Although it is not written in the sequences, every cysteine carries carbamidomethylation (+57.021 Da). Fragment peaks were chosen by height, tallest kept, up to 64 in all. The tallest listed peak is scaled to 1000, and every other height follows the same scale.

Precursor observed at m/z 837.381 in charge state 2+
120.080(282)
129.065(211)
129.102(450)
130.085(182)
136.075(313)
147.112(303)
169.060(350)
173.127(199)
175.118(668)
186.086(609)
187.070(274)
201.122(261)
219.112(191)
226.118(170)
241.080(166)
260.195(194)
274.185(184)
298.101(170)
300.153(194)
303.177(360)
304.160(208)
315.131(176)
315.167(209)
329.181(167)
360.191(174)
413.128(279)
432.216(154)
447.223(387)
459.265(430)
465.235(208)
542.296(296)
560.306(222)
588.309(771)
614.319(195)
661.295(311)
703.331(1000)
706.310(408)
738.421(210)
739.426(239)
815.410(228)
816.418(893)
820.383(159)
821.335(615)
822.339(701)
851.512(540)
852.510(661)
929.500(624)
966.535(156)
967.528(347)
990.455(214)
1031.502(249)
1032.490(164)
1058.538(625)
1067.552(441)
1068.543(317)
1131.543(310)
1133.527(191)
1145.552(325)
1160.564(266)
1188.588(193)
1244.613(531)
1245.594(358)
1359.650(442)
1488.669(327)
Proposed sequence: GQEDGEELLDEGQVR
Confidence: 99%
Mods: none
Chemical formula: C67H108N20O30
Intensity explained: 37%
Bond coverage: 11 of 14
Protein match: Si:dkey-251i10.3 (si:dkey-251i10.3, A2CEY8)
Residues: 504-518
Taxon: Danio rerio
Fragment assignments:
- b2-NH3, 169.060
- y1, 175.118
- b2, 186.086
- y2, 274.185
- b3-NH3, 298.101
- b3, 315.131
- b4-NH3, 413.128
- y4, 459.265
- y5, 588.309
- y6, 703.331
- y7, 816.418
- y8, 929.500
- y9, 1058.538
- y11, 1244.613
- y12, 1359.650
- y13, 1488.669

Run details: Sample source (organism): Danio rerio. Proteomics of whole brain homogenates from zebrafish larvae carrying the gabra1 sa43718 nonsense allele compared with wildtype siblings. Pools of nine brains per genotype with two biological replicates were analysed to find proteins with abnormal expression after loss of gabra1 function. Sample conditions: material: whole brain homogenate. Peptides were generated by digestion with trypsin. Spectra from Q Exactive.